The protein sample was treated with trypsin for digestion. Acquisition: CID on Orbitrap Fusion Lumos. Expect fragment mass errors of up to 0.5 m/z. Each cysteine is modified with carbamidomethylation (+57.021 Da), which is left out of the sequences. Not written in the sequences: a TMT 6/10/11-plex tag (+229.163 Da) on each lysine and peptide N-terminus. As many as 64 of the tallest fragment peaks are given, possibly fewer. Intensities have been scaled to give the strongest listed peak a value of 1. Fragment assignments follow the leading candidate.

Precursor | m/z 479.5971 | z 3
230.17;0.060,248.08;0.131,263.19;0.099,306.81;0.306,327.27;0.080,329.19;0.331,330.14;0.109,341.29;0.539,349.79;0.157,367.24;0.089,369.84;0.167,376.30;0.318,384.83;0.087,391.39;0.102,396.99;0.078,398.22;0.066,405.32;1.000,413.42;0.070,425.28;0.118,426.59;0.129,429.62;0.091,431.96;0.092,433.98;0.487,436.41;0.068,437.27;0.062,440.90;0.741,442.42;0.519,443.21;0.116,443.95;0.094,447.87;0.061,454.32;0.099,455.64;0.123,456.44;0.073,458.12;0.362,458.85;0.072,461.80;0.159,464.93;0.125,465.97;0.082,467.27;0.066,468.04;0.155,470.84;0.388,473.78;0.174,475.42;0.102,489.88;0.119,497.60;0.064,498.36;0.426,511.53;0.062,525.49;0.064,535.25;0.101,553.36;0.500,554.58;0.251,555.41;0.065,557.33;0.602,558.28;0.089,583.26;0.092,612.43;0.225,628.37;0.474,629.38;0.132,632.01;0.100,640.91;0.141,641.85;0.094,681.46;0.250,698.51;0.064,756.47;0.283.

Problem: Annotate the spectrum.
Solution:
  329.19 y3+
  442.42 y4+
  557.33 y5+
  628.37 y6+
  756.47 y7+
  367.24 b1+
  454.32 b2+
  553.36 b3+
  681.46 b4+
  341.29 b4++
  405.32 b5++
  440.90 b6++
  498.36 b7++
  632.01 b10++
  425.28 y4-NH3+
  431.96 b6-H2O++
  525.49 a3+
  473.78 parent-H2O+++
  558.28 y5+ isotope
  629.38 y6+ isotope

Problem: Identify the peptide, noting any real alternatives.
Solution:
  HSVQQADLPGR [high]

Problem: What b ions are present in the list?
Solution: b1, b2, b3, b4, b5, b6, b7 and b10.

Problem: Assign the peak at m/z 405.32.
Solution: For m/z 405.32, the assignment is b5++: the first 5 residues (HSVQQ), charge 2+.

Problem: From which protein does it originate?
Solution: Synaptotagmin-like protein 1 (Sytl1, Q99N80), residues 341 to 351.

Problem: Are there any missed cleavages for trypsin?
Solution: Missed sites: 0.